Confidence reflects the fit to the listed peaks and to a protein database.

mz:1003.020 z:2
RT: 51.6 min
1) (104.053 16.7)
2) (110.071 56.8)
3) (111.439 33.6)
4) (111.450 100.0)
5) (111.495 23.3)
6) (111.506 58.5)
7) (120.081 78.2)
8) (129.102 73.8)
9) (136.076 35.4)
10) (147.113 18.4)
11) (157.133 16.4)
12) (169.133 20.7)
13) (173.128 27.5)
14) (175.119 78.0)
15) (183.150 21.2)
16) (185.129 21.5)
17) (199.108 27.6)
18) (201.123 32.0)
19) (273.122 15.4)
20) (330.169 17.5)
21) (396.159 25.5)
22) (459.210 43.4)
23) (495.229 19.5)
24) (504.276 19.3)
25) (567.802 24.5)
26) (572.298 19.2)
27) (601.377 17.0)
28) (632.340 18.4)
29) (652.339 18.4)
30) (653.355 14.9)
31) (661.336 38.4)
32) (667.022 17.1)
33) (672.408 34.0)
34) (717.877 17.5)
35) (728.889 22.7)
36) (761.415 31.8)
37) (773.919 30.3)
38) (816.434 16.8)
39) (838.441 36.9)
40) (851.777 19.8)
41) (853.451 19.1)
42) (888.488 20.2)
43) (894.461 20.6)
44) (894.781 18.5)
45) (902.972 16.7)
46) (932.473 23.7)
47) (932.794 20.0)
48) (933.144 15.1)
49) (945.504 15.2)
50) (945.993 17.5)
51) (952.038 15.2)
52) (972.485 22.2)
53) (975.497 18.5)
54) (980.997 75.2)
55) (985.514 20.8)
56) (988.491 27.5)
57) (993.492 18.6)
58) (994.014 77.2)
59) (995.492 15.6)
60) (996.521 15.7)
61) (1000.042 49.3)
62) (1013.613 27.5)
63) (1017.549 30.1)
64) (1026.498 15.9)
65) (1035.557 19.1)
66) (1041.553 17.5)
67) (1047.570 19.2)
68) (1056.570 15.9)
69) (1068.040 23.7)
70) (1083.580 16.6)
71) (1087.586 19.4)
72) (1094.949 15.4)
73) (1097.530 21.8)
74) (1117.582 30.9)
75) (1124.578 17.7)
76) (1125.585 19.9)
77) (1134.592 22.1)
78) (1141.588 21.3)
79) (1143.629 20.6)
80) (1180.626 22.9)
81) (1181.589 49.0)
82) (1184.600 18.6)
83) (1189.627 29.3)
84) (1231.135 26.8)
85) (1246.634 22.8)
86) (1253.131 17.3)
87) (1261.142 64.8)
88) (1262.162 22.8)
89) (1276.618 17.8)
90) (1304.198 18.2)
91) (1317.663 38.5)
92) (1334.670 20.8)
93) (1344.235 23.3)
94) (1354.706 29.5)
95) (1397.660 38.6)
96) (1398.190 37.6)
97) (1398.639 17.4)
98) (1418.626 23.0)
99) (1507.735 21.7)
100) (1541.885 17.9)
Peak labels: 175.119 [y1 +R], 504.276 [y4 +LSE], 761.415 [y6 +TR], 1134.592 [y9 +MLE], 567.802 [y9++], 1334.670 [y11 +AE], 773.919 [y13++ +IV], 838.441 [y14++ +E], 902.972 [y15++ +E], 201.123 [b2 +TV], 330.169 [b3 +E], 459.210 [b4 +E], 572.298 [b5 +I], 1117.582 [y9-NH3], 1246.634 [y10-NH3], 1317.663 [y11-NH3], 894.461 [y15-NH3++], 653.355 [b6-H2O], 173.128 [a2], 994.014 [parent-H2O++], 104.053 [immonium M]
Assignment: TVEEIVAEMLETRLSER - near certain, 99%
Modified residues: none; Formula: C84H145N23O31S; Theoretical neutral mass: 2004.0198 Da; Explained intensity: 23%; Backbone bonds with an ion: 9 of 16; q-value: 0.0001; Protein: Sulfate adenylyltransferase subunit 2 (cysD, B2URN8); Taxon: Akkermansia muciniphila; Stretches of unproven order: T1-V2, A7-E8, M9-E11, T12-R13, L14-E16

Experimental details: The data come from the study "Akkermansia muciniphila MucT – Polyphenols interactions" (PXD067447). Species sampled: Akkermansia muciniphila ATCC BAA-835. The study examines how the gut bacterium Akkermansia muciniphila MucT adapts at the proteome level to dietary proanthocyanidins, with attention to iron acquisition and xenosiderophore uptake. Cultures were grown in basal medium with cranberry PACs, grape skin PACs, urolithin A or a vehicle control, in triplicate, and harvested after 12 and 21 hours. Sample details: strain: MucT (ATCC BAA-835); material: cells; medium: basal medium; treatment: vehicle control; time: 12 h. The enzyme used for digestion was trypsin. These are HCD spectra acquired on Orbitrap Exploris 480.